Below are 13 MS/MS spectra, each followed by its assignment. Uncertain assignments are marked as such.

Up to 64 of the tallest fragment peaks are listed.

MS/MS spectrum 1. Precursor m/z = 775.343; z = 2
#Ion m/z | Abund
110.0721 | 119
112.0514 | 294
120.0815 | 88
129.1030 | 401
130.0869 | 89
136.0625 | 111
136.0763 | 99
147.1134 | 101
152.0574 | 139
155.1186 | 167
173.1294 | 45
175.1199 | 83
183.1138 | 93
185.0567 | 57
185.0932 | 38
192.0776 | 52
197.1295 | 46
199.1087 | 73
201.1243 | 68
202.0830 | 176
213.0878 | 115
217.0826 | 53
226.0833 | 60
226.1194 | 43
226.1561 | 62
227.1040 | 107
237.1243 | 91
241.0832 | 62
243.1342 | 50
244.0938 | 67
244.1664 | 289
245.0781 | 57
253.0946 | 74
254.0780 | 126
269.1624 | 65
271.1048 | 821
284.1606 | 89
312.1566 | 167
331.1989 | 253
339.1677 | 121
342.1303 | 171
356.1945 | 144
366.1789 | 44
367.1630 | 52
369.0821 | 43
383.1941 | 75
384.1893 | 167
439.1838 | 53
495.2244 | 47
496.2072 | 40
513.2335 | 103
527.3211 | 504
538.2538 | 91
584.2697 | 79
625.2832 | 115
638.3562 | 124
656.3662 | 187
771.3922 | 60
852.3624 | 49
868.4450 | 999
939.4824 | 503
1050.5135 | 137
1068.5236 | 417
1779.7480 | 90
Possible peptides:
  SNS[Phospho]IEAPDEPVSPK (0.98)
Calculated mass: 1548.6709 Da
Explained intensity: 70%
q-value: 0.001
Protein's organism: Exaiptasia diaphana
Matched peaks:
y(8)	868.4450
b(3)-H3PO4	271.1048
y(5)	527.3211
y(9)	939.4824
y(10)	1068.5236
y(1)-H2O	129.1030
y(2)	244.1664
y(3)	331.1989
y(6)	656.3662
b(2)	202.0830
internal PDE	342.1303
b(4)-H3PO4	384.1893
y(10)-H2O	1050.5135
y(6)-H2O	638.3562
internal PD	213.0878
internal PDEPVS	625.2832
internal EP	227.1040
b(5)-H3PO4	513.2335
y(1)	147.1134
internal PDEPV	538.2538
y(1)-NH3	130.0869
internal PVS	284.1606
b(6)-H3PO4	584.2697
internal EP-CO	199.1087
y(2)-H2O	226.1561
y(7)	771.3922
b(2)-NH3	185.0567
internal DE	245.0781
internal DE-CO	217.0826
internal PDEP	439.1838
internal IE	243.1342
internal PV	197.1295
b(3)	369.0821
internal SP	185.0932

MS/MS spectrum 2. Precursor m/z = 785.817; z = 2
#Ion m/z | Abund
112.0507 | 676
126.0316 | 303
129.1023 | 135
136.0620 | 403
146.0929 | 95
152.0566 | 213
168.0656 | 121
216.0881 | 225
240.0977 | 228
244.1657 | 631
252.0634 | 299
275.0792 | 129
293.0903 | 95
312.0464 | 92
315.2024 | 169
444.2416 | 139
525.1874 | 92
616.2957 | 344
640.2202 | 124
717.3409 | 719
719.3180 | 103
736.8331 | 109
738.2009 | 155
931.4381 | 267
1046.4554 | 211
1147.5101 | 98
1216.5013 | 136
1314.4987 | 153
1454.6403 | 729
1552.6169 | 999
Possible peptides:
  QQS[Phospho]TDDVTGDEAPK (0.95)
  QQST[Phospho]DDVTGDEAPK (0.05)
Calculated mass: 1569.6196 Da
Explained intensity: 41%
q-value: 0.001
Protein's organism: Exaiptasia diaphana
Matched peaks (first sequence):
y(7)	717.3409
y(2)	244.1657
y(6)	616.2957
y(9)	931.4381
b(2)-NH3	240.0977
y(10)	1046.4554
y(3)	315.2024
b(6)-NH3	738.2009
y(12)	1314.4987
y(4)	444.2416
y(1)-H2O	129.1023
prec-H3PO4 2+	736.8331
y(11)	1147.5101

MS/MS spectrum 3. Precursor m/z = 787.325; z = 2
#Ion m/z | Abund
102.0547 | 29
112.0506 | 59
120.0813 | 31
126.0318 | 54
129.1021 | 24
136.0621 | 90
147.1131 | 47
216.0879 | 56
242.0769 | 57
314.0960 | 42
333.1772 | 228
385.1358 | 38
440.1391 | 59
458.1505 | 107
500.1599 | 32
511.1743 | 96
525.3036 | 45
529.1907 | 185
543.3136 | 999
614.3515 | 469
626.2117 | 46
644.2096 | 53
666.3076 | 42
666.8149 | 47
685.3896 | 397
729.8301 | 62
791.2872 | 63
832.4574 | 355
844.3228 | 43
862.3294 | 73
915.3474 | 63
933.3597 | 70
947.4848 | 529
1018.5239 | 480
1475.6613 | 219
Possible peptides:
  GSDS[Phospho]EADFAAPIGEK (0.85)
  GS[Phospho]DSEADFAAPIGEK (0.10)
Calculated mass: 1572.6345 Da
Explained intensity: 81%
Protein's organism: Exaiptasia diaphana
Matched peaks (first sequence):
y(5)	543.3136
y(9)	947.4848
y(10)	1018.5239
y(6)	614.3515
y(7)	685.3896
y(8)	832.4574
y(3)	333.1772
b(6)-H3PO4	529.1907
b(5)-H3PO4	458.1505
b(9)-H3PO4	862.3294
b(10)-H3PO4	933.3597
b(8)-H3PO4	791.2872
b(3)-H2O	242.0769
y(13)-H3PO4 2+ isotope	666.8149
y(1)	147.1131
y(5)-H2O	525.3036
y(13)-H3PO4 2+	666.3076
immonium F	120.0813
immonium E	102.0547
y(1)-H2O	129.1021

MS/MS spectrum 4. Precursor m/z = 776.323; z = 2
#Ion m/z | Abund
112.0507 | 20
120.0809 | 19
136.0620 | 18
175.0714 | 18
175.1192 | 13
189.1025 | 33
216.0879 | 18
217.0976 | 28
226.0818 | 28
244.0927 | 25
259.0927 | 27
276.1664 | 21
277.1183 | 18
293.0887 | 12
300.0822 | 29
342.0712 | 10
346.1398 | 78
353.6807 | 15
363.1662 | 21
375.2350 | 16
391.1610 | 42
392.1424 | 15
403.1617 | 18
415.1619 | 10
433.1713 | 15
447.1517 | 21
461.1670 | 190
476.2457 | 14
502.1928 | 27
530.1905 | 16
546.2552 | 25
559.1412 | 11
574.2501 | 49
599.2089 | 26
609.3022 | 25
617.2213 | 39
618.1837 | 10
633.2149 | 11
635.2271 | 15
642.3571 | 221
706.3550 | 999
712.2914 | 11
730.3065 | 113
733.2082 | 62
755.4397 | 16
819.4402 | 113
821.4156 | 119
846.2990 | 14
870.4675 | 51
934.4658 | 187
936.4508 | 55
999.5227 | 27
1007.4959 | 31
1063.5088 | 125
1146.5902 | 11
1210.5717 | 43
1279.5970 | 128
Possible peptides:
  SSS[Phospho]FEDIPSM[Oxidation]VTR (0.95)
Calculated mass: 1550.6324 Da
Explained intensity: 64%
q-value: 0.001
Protein's organism: Exaiptasia diaphana
Matched peaks:
y(6)	706.3550
y(6)-CH4SO	642.3571
y(8)	934.4658
y(9)	1063.5088
y(7)	819.4402
b(6)	733.2082
y(8)-CH4SO	870.4675
y(10)	1210.5717
b(4)-H3PO4	391.1610
y(9)-CH4SO	999.5227
y(5)	609.3022
b(3)-H3PO4	244.0927
y(2)	276.1664
immonium F	120.0809
b(2)	175.0714
internal FE	277.1183
y(7)-CH4SO	755.4397
y(3)	375.2350
y(6) 2+	353.6807
internal FED	392.1424
b(6)-H3PO4	635.2271
b(7)	846.2990
y(1)	175.1192
internal S[Phospho]FED	559.1412
y(10)-CH4SO	1146.5902
b(5)	618.1837
b(3)	342.0712

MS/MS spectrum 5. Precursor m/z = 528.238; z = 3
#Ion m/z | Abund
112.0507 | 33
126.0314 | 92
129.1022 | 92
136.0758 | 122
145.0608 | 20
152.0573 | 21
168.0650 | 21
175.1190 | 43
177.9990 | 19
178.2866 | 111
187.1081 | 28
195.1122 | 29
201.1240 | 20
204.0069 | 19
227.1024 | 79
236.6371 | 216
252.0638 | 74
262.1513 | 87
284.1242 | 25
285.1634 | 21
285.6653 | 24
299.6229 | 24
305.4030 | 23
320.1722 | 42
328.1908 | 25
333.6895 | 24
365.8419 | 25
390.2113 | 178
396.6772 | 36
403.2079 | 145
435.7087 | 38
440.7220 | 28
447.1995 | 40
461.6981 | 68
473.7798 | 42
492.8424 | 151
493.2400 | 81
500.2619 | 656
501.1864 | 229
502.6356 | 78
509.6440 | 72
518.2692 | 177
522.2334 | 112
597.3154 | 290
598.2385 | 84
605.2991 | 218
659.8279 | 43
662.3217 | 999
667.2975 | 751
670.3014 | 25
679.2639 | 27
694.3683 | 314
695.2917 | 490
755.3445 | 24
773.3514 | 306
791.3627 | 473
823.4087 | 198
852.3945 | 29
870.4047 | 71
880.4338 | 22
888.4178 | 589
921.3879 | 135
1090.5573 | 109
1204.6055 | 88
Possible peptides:
  YRT[Phospho]PPPEGSQQSR (0.99)
Calculated mass: 1581.6937 Da
Explained intensity: 81%
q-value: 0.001
Protein's organism: Exaiptasia diaphana
Matched peaks:
y(6)	662.3217
a(5)	667.2975
b(4)-H3PO4	500.2619
y(8)	888.4178
b(5)	695.2917
y(7)	791.3627
b(6)-H3PO4	694.3683
y(7)-H2O	773.3514
b(5)-H3PO4	597.3154
b(3)	501.1864
y(5)	605.2991
b(7)-H3PO4	823.4087
y(3)	390.2113
y(4)	518.2692
b(3)-H3PO4	403.2079
b(7)	921.3879
immonium Y	136.0758
prec-H2O 3+	522.2334
y(2)	262.1513
b(4)	598.2385
y(9) 2+	493.2400
internal PE	227.1024
y(8)-H2O	870.4047
y(1)	175.1190
b(2)	320.1722
y(8)-H2O 2+	435.7087
b(6) 2+	396.6772
internal PP	195.1122
b(8)-H3PO4 2+	440.7220
internal PEG	284.1242
b(4) 2+	299.6229
b(8)-H3PO4	880.4338
internal GS	145.0608

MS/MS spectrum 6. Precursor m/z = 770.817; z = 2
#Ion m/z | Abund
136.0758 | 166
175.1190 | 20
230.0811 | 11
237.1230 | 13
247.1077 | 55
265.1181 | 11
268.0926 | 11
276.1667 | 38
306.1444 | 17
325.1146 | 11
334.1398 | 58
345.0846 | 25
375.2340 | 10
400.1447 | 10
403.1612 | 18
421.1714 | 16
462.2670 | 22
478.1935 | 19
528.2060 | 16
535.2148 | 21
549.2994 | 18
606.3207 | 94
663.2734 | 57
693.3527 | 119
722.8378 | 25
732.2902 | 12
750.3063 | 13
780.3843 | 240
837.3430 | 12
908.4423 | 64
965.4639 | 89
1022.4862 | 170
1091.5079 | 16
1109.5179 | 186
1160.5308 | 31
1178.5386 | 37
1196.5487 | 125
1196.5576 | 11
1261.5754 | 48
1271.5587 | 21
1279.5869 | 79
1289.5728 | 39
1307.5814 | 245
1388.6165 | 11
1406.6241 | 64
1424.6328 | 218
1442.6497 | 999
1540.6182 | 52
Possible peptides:
  YT[Phospho]SSGGQSSGSSVTR (0.80)
  YTS[Phospho]SGGQSSGSSVTR (0.15)
Protein's organism: Exaiptasia diaphana
Matched peaks (first sequence):
y(8)	780.3843
y(12)	1109.5179
y(11)	1022.4862
immonium Y	136.0758
y(13)	1196.5487
y(7)	693.3527
y(6)	606.3207
y(10)	965.4639
y(14)-H3PO4	1279.5869
y(9)	908.4423
b(3)-H3PO4	334.1398
b(7)-H3PO4	663.2734
b(2)-H3PO4	247.1077
prec	1540.6182
y(2)	276.1667
y(13)-H2O	1178.5386
b(2)	345.0846
y(4)	462.2670
b(6)-H3PO4	535.2148
y(1)	175.1190
b(5)-H3PO4	478.1935
y(5)	549.2994
y(12)-H2O	1091.5079
b(4)-H3PO4	421.1714
b(8)-H3PO4	750.3063
b(9)-H3PO4	837.3430
y(3)	375.2340

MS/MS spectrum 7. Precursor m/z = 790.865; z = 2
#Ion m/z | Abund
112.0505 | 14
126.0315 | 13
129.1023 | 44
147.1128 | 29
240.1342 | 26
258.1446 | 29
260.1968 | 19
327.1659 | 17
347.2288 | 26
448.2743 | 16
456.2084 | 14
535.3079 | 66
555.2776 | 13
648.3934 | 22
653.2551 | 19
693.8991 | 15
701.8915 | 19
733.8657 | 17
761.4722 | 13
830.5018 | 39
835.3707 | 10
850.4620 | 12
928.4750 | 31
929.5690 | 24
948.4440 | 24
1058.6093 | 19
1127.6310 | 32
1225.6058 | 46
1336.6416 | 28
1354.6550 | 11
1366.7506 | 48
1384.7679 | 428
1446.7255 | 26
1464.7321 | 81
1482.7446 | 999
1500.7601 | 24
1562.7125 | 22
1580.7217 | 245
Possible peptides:
  KES[Phospho]EVS[Phospho]LLSTSIK (0.99)
Calculated mass: 1579.7147 Da
Explained intensity: 32%
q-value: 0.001
Protein's organism: Exaiptasia diaphana
Matched peaks:
prec	1580.7217
y(5)	535.3079
y(11)-H3PO4	1225.6058
y(1)-H2O	129.1023
y(8)-H3PO4	830.5018
y(8)	928.4750
b(2)	258.1446
y(1)	147.1128
b(12)-H3PO4	1336.6416
b(2)-H2O	240.1342
y(3)	347.2288
y(9)-H3PO4	929.5690
b(8)-H3PO4	948.4440
y(6)	648.3934
y(10)-H3PO4	1058.6093
y(2)	260.1968
b(5)	653.2551
b(3)-H3PO4	327.1659
y(4)	448.2743
b(4)-H3PO4	456.2084
b(5)-H3PO4	555.2776
y(7)	761.4722
y(12)-H3PO4	1354.6550

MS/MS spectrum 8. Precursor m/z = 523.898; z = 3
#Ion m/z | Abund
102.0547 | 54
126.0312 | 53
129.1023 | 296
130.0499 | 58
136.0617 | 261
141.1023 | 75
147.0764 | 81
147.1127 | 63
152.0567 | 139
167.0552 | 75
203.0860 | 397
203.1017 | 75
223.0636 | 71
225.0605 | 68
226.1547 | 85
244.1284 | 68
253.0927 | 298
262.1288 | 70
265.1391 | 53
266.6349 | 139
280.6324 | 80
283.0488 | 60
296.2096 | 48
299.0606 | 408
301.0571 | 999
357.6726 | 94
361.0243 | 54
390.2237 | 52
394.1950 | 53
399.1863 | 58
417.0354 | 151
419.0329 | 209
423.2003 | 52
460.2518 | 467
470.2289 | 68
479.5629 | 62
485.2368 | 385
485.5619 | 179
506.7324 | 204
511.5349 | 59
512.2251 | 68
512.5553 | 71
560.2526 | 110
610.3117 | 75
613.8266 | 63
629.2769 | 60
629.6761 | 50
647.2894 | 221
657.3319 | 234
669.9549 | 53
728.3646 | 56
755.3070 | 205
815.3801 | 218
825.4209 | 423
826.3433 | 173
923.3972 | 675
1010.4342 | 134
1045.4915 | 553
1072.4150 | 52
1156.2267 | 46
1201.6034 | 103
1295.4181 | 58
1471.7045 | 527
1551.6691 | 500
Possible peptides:
  DHGIHSPAGAS[Phospho]PSTR (0.99)
Calculated mass: 1568.6733 Da
Explained intensity: 36%
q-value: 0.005
Protein's organism: Exaiptasia diaphana
Matched peaks:
y(9)	923.3972
y(4)	460.2518
y(9)-H3PO4	825.4209
b(2)	253.0927
y(7)-H3PO4	657.3319
b(6)	647.2894
b(8)	815.3801
y(7)	755.3070
b(11)-H3PO4 2+	506.7324
y(14) 3+	485.5619
y(8)	826.3433
y(10)	1010.4342
b(5)	560.2526
b(5) 2+	280.6324
y(13)-H3PO4 2+	610.3117
b(6)-H2O	629.2769
b(8)-H2O 2+	399.1863
y(8)-H3PO4	728.3646
y(5)-H3PO4 2+	265.1391
b(4)	423.2003

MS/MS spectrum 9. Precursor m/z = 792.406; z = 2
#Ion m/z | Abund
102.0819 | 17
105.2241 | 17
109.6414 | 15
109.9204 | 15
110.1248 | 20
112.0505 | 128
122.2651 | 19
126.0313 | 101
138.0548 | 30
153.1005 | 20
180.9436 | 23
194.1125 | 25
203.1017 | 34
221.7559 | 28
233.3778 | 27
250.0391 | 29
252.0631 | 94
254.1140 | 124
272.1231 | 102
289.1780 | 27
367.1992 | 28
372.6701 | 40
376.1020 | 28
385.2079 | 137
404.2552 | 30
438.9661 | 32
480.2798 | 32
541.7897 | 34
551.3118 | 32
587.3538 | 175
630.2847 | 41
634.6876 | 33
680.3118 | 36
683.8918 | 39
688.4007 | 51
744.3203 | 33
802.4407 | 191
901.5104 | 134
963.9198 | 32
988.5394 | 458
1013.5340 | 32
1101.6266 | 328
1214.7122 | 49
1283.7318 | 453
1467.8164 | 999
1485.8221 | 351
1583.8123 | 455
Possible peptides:
  TTS[Phospho]ILSVNTPGASKK (0.90)
  T[Phospho]TSILSVNTPGASKK (0.10)
Calculated mass: 1582.7968 Da
Explained intensity: 50%
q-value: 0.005
Matched peaks (first sequence):
y(10)	988.5394
prec	1583.8123
y(13)-H3PO4	1283.7318
y(11)	1101.6266
y(8)	802.4407
y(6)	587.3538
b(4)-H3PO4	385.2079
y(9)	901.5104
b(3)-H3PO4	272.1231
y(7)	688.4007
y(12)	1214.7122
b(2)	203.1017
y(11) 2+	551.3118

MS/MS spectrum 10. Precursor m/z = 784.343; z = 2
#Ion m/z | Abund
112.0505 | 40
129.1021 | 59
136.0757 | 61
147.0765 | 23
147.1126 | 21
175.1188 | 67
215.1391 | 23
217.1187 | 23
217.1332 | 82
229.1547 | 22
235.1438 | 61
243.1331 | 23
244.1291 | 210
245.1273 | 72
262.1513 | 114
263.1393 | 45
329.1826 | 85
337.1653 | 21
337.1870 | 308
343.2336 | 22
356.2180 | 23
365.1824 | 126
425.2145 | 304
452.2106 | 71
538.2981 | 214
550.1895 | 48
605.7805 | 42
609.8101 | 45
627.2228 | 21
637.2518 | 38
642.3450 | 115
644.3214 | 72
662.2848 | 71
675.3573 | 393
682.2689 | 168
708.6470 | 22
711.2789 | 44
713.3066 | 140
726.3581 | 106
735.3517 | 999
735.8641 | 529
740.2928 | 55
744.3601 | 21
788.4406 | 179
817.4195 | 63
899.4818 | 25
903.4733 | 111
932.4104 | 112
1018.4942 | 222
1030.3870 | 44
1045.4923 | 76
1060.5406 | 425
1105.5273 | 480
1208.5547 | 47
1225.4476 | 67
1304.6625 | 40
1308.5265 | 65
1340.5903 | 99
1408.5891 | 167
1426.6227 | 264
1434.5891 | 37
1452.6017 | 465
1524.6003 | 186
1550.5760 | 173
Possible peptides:
  [Gln->pyro-Glu]-QAS[Phospho]LSDDIHLYSR (0.99)
Calculated mass: 1566.6716 Da
Explained intensity: 54%
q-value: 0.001
Protein's organism: Exaiptasia diaphana
Matched peaks:
prec-H3PO4 2+	735.3517
prec-H3PO4 2+ isotope	735.8641
y(9)	1105.5273
y(5)	675.3573
y(3)	425.2145
y(8)	1018.4942
y(4)	538.2981
y(6)	788.4406
b(7)-H3PO4	682.2689
b(4)-H3PO4	365.1824
y(2)	262.1513
b(9)-H3PO4	932.4104
y(7)	903.4733
b(10)-H3PO4	1045.4923
y(11)-H3PO4 2+	644.3214
y(2)-NH3	245.1273
b(5)-H3PO4	452.2106
y(1)	175.1188
immonium Y	136.0757
b(5)	550.1895
b(11)-H3PO4	1208.5547
y(10) 2+	609.8101
b(9)	1030.3870

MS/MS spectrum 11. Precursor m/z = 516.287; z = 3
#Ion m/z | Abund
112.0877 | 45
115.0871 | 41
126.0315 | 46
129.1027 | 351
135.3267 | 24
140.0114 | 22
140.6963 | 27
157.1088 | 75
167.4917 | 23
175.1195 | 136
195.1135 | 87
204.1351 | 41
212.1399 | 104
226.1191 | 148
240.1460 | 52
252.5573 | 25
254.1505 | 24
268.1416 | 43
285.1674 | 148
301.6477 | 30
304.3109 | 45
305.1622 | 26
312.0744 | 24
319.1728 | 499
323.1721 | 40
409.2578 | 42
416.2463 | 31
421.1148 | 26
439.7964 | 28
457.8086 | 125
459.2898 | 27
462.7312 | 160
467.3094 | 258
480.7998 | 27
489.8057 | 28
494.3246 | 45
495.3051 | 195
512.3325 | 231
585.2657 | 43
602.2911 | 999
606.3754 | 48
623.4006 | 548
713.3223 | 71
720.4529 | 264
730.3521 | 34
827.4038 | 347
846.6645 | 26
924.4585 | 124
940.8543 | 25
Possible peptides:
  RQPIKPPQPADGSR (0.99)
Calculated mass: 1545.8376 Da
Explained intensity: 75%
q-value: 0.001
Matched peaks:
y(6)	602.2911
b(5)	623.4006
y(3)	319.1728
y(8)	827.4038
b(6)	720.4529
a(4)	467.3094
b(4)	495.3051
y(9) 2+	462.7312
internal QP	226.1191
b(2)	285.1674
y(1)	175.1195
y(9)	924.4585
internal PP	195.1135
y(1)-H2O	157.1088
y(7)-NH3	713.3223
b(5)-NH3	606.3754
immonium R-NH3	112.0877
b(2)-NH3	268.1416
y(6)-NH3	585.2657
b(7) 2+	409.2578
internal PPQ	323.1721
y(7)	730.3521
y(6) 2+	301.6477

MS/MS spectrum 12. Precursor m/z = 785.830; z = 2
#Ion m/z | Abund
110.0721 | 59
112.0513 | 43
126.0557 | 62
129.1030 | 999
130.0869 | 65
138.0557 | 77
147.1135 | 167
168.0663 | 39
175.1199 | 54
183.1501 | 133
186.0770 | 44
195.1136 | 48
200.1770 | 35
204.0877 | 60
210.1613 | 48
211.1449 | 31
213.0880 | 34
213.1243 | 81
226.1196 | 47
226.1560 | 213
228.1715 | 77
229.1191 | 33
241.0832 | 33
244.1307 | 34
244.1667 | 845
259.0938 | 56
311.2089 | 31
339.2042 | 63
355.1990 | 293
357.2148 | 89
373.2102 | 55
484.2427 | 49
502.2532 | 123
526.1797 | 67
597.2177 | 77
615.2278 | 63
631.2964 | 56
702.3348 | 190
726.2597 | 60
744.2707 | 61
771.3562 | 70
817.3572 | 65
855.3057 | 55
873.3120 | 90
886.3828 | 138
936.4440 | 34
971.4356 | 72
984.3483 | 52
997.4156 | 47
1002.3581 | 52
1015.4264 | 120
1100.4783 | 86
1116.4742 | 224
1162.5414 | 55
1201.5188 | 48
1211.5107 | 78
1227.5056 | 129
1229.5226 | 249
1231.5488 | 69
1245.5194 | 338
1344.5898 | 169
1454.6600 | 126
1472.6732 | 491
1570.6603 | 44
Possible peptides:
  KVETES[Phospho]DAEEEPK (0.98)
Calculated mass: 1569.6447 Da
Explained intensity: 67%
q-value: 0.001
Protein's organism: Exaiptasia diaphana
Matched peaks:
y(1)-H2O	129.1030
y(2)	244.1667
y(11)-H3PO4	1245.5194
y(3)-H2O	355.1990
b(11)-H3PO4	1229.5226
y(10)-H3PO4	1116.4742
y(2)-H2O	226.1560
y(6)	702.3348
y(12)-H3PO4	1344.5898
y(1)	147.1135
y(8)-H3PO4	886.3828
y(4)	502.2532
y(9)-H3PO4	1015.4264
b(3)	357.2148
b(10)-H3PO4	1100.4783
b(2)	228.1715
b(9)-H3PO4	971.4356
b(7)-H3PO4	771.3562
y(7)	817.3572
y(1)-NH3	130.0869
b(3)-H2O	339.2042
y(5)	631.2964
internal EE	259.0938
y(3)	373.2102
y(4)-H2O	484.2427
b(2)-H2O	210.1613
prec	1570.6603
a(2)	200.1770
internal VE	229.1191
internal EE-H2O	241.0832
b(2)-NH3	211.1449

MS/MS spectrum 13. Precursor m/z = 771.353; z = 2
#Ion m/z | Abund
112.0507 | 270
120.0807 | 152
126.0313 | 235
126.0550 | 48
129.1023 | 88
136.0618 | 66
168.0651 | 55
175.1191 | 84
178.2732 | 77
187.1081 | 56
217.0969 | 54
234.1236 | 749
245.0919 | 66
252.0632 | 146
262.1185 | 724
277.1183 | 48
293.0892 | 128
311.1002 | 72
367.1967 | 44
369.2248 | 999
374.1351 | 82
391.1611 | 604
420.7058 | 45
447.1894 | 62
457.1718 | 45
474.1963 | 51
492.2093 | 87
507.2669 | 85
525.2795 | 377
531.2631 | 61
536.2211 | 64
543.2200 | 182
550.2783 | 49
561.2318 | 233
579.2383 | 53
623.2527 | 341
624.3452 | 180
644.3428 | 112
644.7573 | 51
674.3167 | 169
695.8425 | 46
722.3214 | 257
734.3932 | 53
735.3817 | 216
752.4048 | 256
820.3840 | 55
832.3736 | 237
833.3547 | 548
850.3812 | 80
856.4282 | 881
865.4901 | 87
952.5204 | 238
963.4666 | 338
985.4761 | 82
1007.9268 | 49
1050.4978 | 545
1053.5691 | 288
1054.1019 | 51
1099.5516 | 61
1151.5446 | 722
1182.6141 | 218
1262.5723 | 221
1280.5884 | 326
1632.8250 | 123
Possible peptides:
  NFETSIQVSS[Phospho]PPR (0.98)
Calculated mass: 1540.6923 Da
Explained intensity: 73%
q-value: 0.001
Protein's organism: Exaiptasia diaphana
Matched peaks:
y(3)	369.2248
a(2)	234.1236
b(2)	262.1185
y(10)	1151.5446
b(3)	391.1611
y(7)-NH3	833.3547
y(9)	1050.4978
y(5)-H3PO4	525.2795
y(5)	623.2527
y(8)	963.4666
y(11)	1280.5884
y(10)-H3PO4	1053.5691
y(6)	722.3214
y(7)-H3PO4	752.4048
y(9)-H3PO4	952.5204
y(7)-H2O	832.3736
b(5)-H2O	561.2318
y(11)-H2O	1262.5723
y(11)-H3PO4	1182.6141
y(6)-H3PO4	624.3452
b(6)-H2O	674.3167
immonium F	120.0807
y(8)-H3PO4	865.4901
b(4)	492.2093
y(1)	175.1191
b(3)-NH3	374.1351
y(7)	850.3812
b(2)-NH3	245.0919
y(4)	536.2211
internal VS	187.1081
b(7)	820.3840
b(5)	579.2383
b(4)-H2O	474.1963
internal FE	277.1183

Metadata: Derived from Exaiptasia diaphana. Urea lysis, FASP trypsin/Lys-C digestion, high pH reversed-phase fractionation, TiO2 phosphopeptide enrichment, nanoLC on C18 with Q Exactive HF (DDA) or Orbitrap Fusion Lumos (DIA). Sample details: material: whole anemones; extract: TiO2 phosphopeptide enrichment after high pH fractionation. The sample was digested using trypsin. Multiply charged fragments may be listed at their singly charged m/z, since the data were charge-deconvoluted.